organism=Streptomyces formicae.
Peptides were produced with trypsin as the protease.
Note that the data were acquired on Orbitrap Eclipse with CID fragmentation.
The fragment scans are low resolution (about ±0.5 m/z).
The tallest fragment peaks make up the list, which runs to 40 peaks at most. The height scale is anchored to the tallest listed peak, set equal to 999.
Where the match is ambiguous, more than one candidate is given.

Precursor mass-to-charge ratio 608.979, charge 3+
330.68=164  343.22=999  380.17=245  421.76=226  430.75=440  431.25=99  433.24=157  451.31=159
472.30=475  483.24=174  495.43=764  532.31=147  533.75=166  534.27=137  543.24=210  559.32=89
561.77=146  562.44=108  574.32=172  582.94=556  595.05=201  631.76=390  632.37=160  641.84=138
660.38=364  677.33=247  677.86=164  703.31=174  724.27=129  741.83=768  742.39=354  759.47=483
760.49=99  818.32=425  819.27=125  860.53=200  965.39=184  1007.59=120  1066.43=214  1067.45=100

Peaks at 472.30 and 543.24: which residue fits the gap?
Difference 70.94, in line with alanine (A) (residue mass 71.04).

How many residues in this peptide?
Length: 13 residues.

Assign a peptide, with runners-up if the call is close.
- (+304.21)-QVQVTFDC(+57.02)AEPAR - very high

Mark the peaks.
343.22 y3
472.30 y4
543.24 y5
703.31 y6
818.32 y7
965.39 y8
483.24 y8++
1066.43 y9
533.75 y9++
433.24 b1
532.31 b2
660.38 b3
759.47 b4
860.53 b5
430.75 b5++
1007.59 b6
561.77 b7++
641.84 b8++
677.33 b9++
741.83 b10++
574.32 y10-H2O++
495.43 b6-H2O++
632.37 a3
760.49 b4 iso1
819.27 y7 iso1
1067.45 y9 iso1

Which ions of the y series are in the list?
y3, y4, y5, y6, y7, y8 and y9.

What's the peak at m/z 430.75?
At m/z 430.75 the ion is b5++, which denotes the first 5 residues (QVQVT), charge 2+.

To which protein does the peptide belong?
Glyoxalase-like domain-containing protein (KY5_7490c, A0A291QLR6), residues 6 to 18.

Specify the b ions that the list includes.
b1, b2, b3, b4, b5, b6, b7, b8, b9 and b10.